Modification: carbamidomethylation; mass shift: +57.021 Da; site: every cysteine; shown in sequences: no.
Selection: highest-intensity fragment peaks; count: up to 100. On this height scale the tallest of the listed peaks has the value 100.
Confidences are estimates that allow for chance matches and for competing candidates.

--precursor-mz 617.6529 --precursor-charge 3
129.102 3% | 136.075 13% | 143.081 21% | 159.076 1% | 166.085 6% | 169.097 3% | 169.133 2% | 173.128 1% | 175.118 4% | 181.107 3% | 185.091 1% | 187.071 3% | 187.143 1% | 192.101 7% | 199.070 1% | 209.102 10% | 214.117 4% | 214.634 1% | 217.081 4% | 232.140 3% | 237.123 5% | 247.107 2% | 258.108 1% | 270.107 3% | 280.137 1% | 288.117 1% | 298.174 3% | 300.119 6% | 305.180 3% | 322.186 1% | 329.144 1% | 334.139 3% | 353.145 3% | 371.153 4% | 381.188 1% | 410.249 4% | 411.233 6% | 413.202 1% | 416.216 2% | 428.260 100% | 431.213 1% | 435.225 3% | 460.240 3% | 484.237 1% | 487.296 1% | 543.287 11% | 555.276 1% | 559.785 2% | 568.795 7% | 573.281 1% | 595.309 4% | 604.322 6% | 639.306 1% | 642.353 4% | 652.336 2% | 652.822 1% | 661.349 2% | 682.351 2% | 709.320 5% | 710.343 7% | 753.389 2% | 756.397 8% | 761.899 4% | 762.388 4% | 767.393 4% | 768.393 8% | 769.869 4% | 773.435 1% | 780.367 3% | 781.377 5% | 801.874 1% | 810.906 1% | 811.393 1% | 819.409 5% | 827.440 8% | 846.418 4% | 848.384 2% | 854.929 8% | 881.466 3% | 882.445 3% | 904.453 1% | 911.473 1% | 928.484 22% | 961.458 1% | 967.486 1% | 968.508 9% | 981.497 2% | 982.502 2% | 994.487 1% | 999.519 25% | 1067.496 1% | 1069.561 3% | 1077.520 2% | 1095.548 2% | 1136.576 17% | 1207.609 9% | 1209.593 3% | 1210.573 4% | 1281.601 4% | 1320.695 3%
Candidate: AAADTTLAHATANVDPVGR
Match confidence: 99%
Modifications: none
Elemental formula: C77H127N25O28
Error: +4.7 ppm
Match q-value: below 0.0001
Species: Mytilus edulis
Measured neutral mass: 1849.937 Da
Residues the ladder does not order: P16-V17
Interpreted peaks: 143.08 = b2; 159.08 = int(AD-28); 175.12 = y1; 181.11 = int(AH-28); 187.07 = int(AD); 199.07 = int(DT-18); 209.10 = int(AH); 214.12 = b3; 214.63 = y4^2+; 217.08 = int(DT); 232.14 = y2; 258.11 = int(AAD); 270.11 = int(ADT-18); 280.14 = int(AHA); 288.12 = int(ADT); 322.19 = int(LAH); 329.14 = b4; 381.19 = int(AHAT); 410.25 = y4-18; 411.23 = y4-17; 428.26 = y4; 431.21 = int(DTTL); 543.29 = y5; 559.79 = y11-18^2+; 568.80 = y11^2+; 595.31 = y12-18^2+; 642.35 = y6; 652.34 = y13-17^2+; 753.39 = y15-17^2+; 756.40 = y7; 761.90 = y15^2+; 810.91 = y16-17^2+; 819.41 = y16^2+; 827.44 = y8; 846.42 = y17-17^2+; 854.93 = y17^2+; 928.48 = y9; 981.50 = y10-18; 982.50 = y10-17; 999.52 = y10; 1077.52 = b12-18; 1095.55 = b12; 1136.58 = y11; 1207.61 = y12; 1209.59 = b13; 1320.70 = y13

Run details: The material is from Mytilus edulis. Proteolysis: trypsin. Which instrument? Q Exactive.